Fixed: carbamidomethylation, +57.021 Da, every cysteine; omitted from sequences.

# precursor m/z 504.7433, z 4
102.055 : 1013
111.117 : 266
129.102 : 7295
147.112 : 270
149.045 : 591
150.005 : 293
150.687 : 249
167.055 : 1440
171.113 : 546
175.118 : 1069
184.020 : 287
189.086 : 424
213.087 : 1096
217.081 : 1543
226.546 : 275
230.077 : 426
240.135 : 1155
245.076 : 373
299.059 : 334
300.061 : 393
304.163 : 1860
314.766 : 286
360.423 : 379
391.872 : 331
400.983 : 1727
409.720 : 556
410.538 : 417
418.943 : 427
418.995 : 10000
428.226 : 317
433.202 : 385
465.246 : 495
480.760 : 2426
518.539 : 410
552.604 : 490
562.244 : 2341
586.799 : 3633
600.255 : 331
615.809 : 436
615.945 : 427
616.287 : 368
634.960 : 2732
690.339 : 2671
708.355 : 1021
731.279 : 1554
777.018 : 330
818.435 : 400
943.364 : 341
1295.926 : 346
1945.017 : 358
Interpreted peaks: 175.118 -> y1; 304.163 -> y2; 433.202 -> y3; 562.244 -> y4; 690.339 -> y5; 818.435 -> y6; 409.720 -> y6^2; 480.760 -> y8^2; 586.799 -> y10^2; 708.355 -> y12^2; 615.945 -> y16^3; 634.960 -> y17^3; 171.113 -> b2; 230.077 -> internal-GGD; 102.055 -> immonium E
Call: LGGDEEKDPDAAKKEEER
ID confidence: 0.99
Chemical formula: C82H134N24O35
Monoisotopic mass: 2014.9443 Da
Share of listed intensity explained: 38%
Cleavages seen: 11 of 17
Protein: Complexin-1 (CPLX1, O14810)
Residues: 20-37
Protein's organism: Homo sapiens
Precursor neutral mass: 2014.944 Da

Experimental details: Sample organism: Homo sapiens. Recorded for this sample: run type: fraction series; material: post-mortem brain tissue; clinical group: dementia; fraction: ERLIC fraction 13. The method of fragmentation was HCD.